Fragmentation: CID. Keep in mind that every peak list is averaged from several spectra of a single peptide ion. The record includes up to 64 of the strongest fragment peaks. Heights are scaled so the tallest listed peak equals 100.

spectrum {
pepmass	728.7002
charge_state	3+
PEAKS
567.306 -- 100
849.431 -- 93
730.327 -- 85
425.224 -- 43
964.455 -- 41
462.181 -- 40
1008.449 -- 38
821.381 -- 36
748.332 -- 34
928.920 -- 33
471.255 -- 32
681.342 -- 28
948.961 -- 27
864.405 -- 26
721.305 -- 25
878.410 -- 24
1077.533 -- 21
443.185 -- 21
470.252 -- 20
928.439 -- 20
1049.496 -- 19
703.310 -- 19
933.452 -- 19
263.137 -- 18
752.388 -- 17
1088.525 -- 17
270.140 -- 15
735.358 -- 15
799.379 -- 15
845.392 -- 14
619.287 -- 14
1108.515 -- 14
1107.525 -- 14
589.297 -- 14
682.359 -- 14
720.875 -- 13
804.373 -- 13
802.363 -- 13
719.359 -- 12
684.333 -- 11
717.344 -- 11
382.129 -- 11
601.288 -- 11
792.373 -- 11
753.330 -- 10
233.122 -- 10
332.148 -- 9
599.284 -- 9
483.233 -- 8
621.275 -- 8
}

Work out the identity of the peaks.
y4+ (470.252), y5+ (567.306), y6+ (681.342), y7+ (752.388), y8+ (849.431), y8++ (425.224), y9+ (964.455), y10+ (1077.533), y17++ (948.961), b6+ (619.287), b7+ (748.332), b8+ (845.392), b9+ (1008.449), b10+ (1107.525), y7-NH3+ (735.358), b3-H2O+ (270.140), b6-H2O+ (601.288), b7-H2O+ (730.327), int. YV (263.137), int. PFSEPY (721.305), b10+ iso1 (1108.515)

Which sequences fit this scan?
STVPFSEPYVIDPANPPPEK
Confidence in the match: confident, 99%

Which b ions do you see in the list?
b6, b7, b8, b9 and b10.